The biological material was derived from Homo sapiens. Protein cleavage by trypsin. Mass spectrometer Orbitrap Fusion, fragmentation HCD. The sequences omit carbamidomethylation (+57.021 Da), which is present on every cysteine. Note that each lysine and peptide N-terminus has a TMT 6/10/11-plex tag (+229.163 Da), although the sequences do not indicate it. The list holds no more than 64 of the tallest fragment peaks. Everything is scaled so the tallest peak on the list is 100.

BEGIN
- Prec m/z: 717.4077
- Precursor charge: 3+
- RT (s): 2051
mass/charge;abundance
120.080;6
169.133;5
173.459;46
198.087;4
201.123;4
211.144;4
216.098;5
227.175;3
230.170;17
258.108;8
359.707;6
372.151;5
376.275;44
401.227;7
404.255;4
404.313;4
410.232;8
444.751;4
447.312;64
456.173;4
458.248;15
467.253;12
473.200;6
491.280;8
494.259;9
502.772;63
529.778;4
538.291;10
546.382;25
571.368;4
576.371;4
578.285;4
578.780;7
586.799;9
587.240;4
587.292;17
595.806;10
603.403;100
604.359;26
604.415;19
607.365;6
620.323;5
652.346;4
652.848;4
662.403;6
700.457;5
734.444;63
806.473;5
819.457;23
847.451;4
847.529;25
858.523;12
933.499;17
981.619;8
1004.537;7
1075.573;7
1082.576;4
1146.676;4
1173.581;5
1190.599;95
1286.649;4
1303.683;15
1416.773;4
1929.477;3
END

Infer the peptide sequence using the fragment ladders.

The precursor m/z of 717.4077 at charge 3+ translates to a neutral mass of 2149.201 Da.

y ladder, starting at 19.018 for water plus a proton, read from the C-terminus:
y1 376.275: +357.257 = K(+229.16)
y2 447.312: +71.037 = A
y3 546.382: +99.070 = V
y4 603.403: +57.021 = G
y5 734.444: +131.041 = M
y6 847.529: +113.085 = L/I
y 1146.676: +299.147 = a gap that could be L/I + W
Subtracting the last y ion from MH+: 1003.53 = a gap, left open

b-ion ladder, read starting at the N-terminus, from a single proton (1.007):
b2 491.280: +490.273 = a gap that could be F + N, after taking off the terminal +229.16
b 819.457: +328.177 = a gap, left open
b 933.499: +114.042 = N
b 1004.537: +71.038 = A
b 1075.573: +71.036 = A
b 1190.599: +115.026 = D
b 1303.683: +113.084 = L/I
b 1416.773: +113.090 = L/I

That gives [490.273][328.177]NAADLLMGVAK; these steps do not settle the rest. I and L are not distinguished.

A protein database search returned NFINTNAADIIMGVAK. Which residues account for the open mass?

The gap of 490.273 is (+229.16)-NF, calculated 490.274.
The gap of 328.177 is INT, calculated 328.175.
The peptide's calculated mass is 2149.197 Da.

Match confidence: 99%
Peak assignments: 120.080 is imm F | 198.087 is int. NT-H2O | 216.098 is int. NT | 227.175 is int. II | 230.170 is tag ion | 258.108 is int. AAD | 372.151 is int. NAAD | 376.275 is y1 | 447.312 is y2 | 491.280 is b2 | 546.382 is y3 | 576.371 is a3 | 603.403 is y4 | 734.444 is y5 | 819.457 is b5 | 847.529 is y6 | 933.499 is b6 | 1004.537 is b7 | 1075.573 is b8 | 1146.676 is y9 | 1173.581 is b9-NH3 | 1190.599 is b9 | 1286.649 is b10-NH3 | 1303.683 is b10 | 1416.773 is b11